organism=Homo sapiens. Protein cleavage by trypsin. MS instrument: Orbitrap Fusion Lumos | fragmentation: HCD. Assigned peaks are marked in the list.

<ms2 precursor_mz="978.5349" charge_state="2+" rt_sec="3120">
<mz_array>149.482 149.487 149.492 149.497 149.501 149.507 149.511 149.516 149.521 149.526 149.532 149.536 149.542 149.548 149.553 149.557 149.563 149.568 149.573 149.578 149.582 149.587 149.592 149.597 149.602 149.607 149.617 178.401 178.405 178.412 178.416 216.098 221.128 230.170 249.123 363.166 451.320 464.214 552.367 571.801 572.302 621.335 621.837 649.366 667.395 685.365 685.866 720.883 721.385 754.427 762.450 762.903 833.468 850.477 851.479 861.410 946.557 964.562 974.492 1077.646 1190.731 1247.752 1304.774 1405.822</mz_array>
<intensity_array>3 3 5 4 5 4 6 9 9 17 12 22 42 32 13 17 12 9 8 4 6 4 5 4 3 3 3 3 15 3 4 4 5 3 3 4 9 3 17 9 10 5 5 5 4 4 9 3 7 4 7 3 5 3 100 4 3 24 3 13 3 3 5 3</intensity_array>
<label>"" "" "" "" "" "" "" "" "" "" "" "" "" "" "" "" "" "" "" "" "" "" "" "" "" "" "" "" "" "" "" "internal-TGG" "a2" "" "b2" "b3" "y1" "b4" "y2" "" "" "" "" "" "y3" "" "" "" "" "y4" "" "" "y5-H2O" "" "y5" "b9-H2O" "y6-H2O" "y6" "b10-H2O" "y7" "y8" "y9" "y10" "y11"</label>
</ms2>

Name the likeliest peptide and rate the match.
TFNTSTGGLLLPSDTK[TMTpro]
Confidence: 99%

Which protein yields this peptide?
X-ray repair cross-complementing protein 6 (XRCC6, P12956), residues 302 to 317.

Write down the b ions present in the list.
b2, b3 and b4.

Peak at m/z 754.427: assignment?
m/z 754.427 corresponds to y4, i.e. the last 4 residues (SDTK), charge 1+.